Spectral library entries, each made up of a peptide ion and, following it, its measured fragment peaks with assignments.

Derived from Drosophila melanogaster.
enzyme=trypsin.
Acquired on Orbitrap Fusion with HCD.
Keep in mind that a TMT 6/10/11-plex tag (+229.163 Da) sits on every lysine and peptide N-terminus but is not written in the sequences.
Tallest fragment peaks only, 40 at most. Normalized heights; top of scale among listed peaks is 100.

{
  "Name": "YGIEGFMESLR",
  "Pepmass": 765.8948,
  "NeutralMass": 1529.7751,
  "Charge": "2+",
  "mz_values": [120.081, 136.076, 158.092, 173.128, 175.119, 176.159, 188.159, 230.170, 261.090, 271.176, 288.202, 342.144, 360.155, 365.238, 375.234, 376.275, 393.233, 450.254, 535.343, 543.308, 563.338, 596.359, 692.380, 749.402, 839.407, 868.475, 896.470, 968.449, 1027.510, 1081.533, 1138.554, 1156.552, 1225.573, 1243.584, 1301.617, 1355.630, 1356.630, 1372.653, 1373.653, 1375.661],
  "intensity_values": [35, 9, 13, 10, 51, 7, 10, 100, 8, 9, 9, 9, 14, 22, 34, 18, 25, 32, 16, 9, 21, 8, 27, 42, 44, 23, 51, 19, 24, 8, 44, 19, 7, 13, 22, 10, 11, 36, 72, 41],
  "annotation": ["imm F", "imm Y", "y1-NH3", "", "y1", "", "", "whole tag", "int ME", "y2-NH3", "y2", "", "", "a1", "y3", "", "b1", "b2", "a3", "", "b3", "", "b4", "b5", "y7", "a6", "b6", "y8", "b7", "y9", "y10", "b8", "b9-H2O", "b9", "", "", "", "", "", ""]
}
Confidence in the match: 0.99

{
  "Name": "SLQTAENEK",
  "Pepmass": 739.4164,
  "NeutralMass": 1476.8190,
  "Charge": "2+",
  "mz_values": [175.119, 188.160, 230.170, 248.180, 289.207, 317.202, 376.275, 402.291, 406.717, 430.286, 447.312, 505.318, 530.350, 534.344, 558.344, 619.361, 631.397, 659.392, 689.917, 699.424, 730.434, 730.906, 736.403, 748.403, 819.441, 859.472, 920.488, 973.514, 1031.520, 1048.546, 1102.557, 1120.568, 1161.631, 1248.661, 1302.680, 1303.680, 1305.685, 1319.699, 1320.699, 1322.706],
  "intensity_values": [6, 6, 100, 6, 11, 34, 42, 14, 6, 24, 10, 11, 9, 11, 34, 23, 6, 20, 29, 6, 13, 14, 8, 15, 19, 18, 24, 11, 6, 11, 10, 6, 9, 10, 6, 7, 8, 14, 28, 33],
  "annotation": ["", "", "whole tag", "", "a1", "b1", "y1", "a2", "", "b2", "", "y2", "a3", "", "b3", "y3", "a4", "b4", "", "", "b5", "precursor-NH3++", "", "y4", "y5", "b6", "y6", "b7", "y7-NH3", "y7", "b8", "", "y8", "", "", "", "", "", "", ""]
}
Confidence in the match: 0.99

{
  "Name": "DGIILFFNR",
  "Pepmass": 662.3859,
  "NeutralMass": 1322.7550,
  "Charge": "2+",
  "mz_values": [120.081, 158.092, 175.119, 230.170, 248.180, 255.108, 267.149, 272.135, 273.212, 289.161, 343.253, 345.196, 376.275, 402.177, 402.218, 419.203, 436.229, 487.307, 515.302, 566.271, 583.298, 600.391, 628.386, 653.871, 696.382, 713.475, 729.398, 741.470, 809.466, 860.545, 888.538, 922.548, 979.571, 1035.608, 1094.597, 1151.618, 1165.634, 1166.635, 1167.635, 1168.641],
  "intensity_values": [65, 10, 48, 47, 15, 8, 6, 25, 12, 6, 10, 30, 14, 11, 26, 13, 8, 30, 71, 7, 14, 11, 89, 15, 18, 7, 7, 100, 20, 8, 47, 6, 72, 9, 16, 9, 12, 29, 37, 79],
  "annotation": ["imm F", "y1-NH3", "y1", "whole tag", "", "", "", "y2-NH3", "", "y2", "", "b1", "", "", "b2", "y3-NH3", "y3", "a3", "b3", "y4-NH3", "y4", "a4", "b4", "precursor-NH3++", "y5", "a5", "", "b5", "y6", "a6", "b6", "y7", "y8", "b7", "", "", "", "", "", ""]
}
Confidence in the match: 0.99

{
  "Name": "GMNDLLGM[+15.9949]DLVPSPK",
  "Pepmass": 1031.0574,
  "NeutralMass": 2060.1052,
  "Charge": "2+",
  "mz_values": [230.170, 287.191, 376.275, 417.179, 418.231, 472.324, 473.327, 532.274, 560.359, 570.343, 599.297, 639.401, 647.301, 656.409, 657.412, 663.295, 712.381, 756.480, 760.384, 776.379, 825.465, 845.474, 869.564, 873.469, 882.486, 930.490, 984.591, 999.058, 1013.525, 1023.060, 1061.529, 1128.553, 1172.651, 1176.556, 1192.550, 1241.636, 1289.640, 1305.636, 1340.703, 1388.708],
  "intensity_values": [25, 5, 8, 3, 4, 4, 76, 4, 9, 3, 14, 4, 40, 5, 100, 4, 7, 9, 21, 3, 5, 4, 6, 17, 4, 10, 3, 10, 3, 16, 4, 23, 5, 27, 7, 12, 15, 3, 11, 13],
  "annotation": ["whole tag", "b1", "y1", "", "b2", "", "y2", "b3", "y3", "", "", "y4-H2O", "b4", "", "y4", "", "", "y5", "b5", "", "", "a6", "y6", "b6", "", "b7", "y7", "precursor-CH4SO++", "b8-CH4SO", "", "", "b9-CH4SO", "", "", "b9", "b10-CH4SO", "", "b10", "b11-CH4SO", ""]
}
Confidence in the match: 0.99

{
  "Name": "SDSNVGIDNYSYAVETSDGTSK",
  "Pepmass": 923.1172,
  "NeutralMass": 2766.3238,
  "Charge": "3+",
  "mz_values": [136.076, 143.118, 171.113, 175.119, 230.077, 230.170, 235.107, 251.102, 376.275, 395.200, 432.228, 445.135, 457.296, 463.306, 564.354, 605.308, 621.375, 633.303, 647.808, 681.301, 682.811, 704.376, 732.371, 736.402, 789.392, 823.434, 859.468, 874.482, 890.917, 902.476, 906.476, 1017.503, 1035.513, 1053.524, 1131.545, 1152.592, 1223.630, 1294.608, 1363.629, 1381.641],
  "intensity_values": [60, 11, 10, 10, 14, 58, 10, 12, 44, 16, 19, 11, 10, 61, 25, 9, 83, 64, 51, 10, 9, 25, 80, 43, 100, 45, 13, 17, 27, 60, 10, 62, 19, 47, 47, 21, 13, 14, 20, 11],
  "annotation": ["imm Y", "int GI-CO", "int GI", "", "int DN", "whole tag", "int YA", "int YS", "y1", "", "b2", "", "", "y2", "y3", "a4", "y4", "b4", "", "", "", "a5", "b5", "y5", "b6", "y6", "", "a7", "", "b7", "y7-H2O", "b8", "y8-H2O", "y8", "b9", "y9", "y10", "b10", "b11-H2O", "b11"]
}
Confidence in the match: 0.99